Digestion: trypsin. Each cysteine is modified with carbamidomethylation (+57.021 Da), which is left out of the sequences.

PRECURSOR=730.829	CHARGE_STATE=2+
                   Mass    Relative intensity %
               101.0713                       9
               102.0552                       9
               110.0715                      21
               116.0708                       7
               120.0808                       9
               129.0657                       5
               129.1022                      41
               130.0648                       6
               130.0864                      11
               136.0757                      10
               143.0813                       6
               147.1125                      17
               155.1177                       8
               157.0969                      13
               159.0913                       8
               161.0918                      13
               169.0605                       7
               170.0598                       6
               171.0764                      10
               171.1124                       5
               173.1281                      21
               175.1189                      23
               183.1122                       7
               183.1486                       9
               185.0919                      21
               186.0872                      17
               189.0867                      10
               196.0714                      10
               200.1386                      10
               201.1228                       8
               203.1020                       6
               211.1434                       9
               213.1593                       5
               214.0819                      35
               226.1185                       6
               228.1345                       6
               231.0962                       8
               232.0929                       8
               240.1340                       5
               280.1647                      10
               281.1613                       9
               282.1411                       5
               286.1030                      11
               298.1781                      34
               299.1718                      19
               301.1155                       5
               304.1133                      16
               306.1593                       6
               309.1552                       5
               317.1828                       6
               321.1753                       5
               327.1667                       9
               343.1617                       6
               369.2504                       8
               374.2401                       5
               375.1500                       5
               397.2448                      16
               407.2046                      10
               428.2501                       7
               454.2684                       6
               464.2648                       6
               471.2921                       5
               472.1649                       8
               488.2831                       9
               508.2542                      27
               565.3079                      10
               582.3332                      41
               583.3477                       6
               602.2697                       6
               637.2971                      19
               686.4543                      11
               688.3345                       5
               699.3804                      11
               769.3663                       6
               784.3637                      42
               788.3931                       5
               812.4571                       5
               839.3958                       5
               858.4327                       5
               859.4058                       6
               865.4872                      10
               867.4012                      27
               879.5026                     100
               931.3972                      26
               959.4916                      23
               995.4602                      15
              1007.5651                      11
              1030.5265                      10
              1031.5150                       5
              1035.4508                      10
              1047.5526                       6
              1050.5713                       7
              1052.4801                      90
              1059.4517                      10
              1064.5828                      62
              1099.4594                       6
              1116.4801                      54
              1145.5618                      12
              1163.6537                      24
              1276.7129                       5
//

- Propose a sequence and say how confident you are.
  GSSIGQM(+15.99)FETTMR, 99%

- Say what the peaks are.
  y1	175.1189
y2	306.1593
y3	407.2046
y4	508.2542
y5	637.2971
y6	784.3637
y7	931.3972
y8	1059.4517
y9	1116.4801
b3	232.0929
y7-CH4SO	867.4012
y8-CH4SO	995.4602
y9-CH4SO	1052.4801
y9-NH3	1099.4594
b3-H2O	214.0819
b4-H2O	327.1667
int(IGQ)	299.1718
Imm-Q	101.0713
Imm-E	102.0552
Imm-F	120.0808